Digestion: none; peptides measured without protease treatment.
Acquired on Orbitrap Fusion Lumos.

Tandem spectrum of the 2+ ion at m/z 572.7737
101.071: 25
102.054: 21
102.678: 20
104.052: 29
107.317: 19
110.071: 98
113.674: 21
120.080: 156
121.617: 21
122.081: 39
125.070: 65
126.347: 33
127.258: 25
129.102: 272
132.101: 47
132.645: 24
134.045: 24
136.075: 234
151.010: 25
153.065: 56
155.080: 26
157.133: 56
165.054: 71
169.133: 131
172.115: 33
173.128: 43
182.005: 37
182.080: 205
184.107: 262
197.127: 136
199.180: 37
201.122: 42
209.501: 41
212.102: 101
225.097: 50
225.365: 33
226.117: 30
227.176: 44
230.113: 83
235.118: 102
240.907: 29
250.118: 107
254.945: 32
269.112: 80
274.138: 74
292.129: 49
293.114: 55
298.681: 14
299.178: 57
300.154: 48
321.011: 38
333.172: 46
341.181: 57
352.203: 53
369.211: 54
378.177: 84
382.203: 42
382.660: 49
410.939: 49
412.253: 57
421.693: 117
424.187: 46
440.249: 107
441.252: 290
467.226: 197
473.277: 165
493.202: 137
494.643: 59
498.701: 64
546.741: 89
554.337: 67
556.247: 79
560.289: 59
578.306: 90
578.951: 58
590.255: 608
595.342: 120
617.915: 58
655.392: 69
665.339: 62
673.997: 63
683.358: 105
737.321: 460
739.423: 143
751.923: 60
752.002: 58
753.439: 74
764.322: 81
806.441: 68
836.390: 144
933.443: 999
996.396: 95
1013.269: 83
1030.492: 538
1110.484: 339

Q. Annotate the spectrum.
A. 182.080: y1, 269.112: y2, 493.202: y4, 590.255: y5, 737.321: y6, 836.390: y7, 933.443: y8, 467.226: y8^2+, 1030.492: y9, 212.102: b2, 292.129: b3-NH3, 184.107: a2, 169.133: PV-CO internal, 197.127: PV internal, 225.097: HS internal, 235.118: PH internal, 578.306: PVFPH internal, 665.339: PVFPHS internal, 110.071: imm. H, 120.080: imm. F, 136.075: imm. Y

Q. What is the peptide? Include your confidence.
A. NPPVFPHSSY - 0.99

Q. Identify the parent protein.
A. Protocadherin gamma-A11 (PCDHGA11, Q9Y5H2, Homo sapiens), residues 449 to 458.

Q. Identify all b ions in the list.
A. b2.

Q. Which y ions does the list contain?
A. y1, y2, y4, y5, y6, y7, y8 and y9.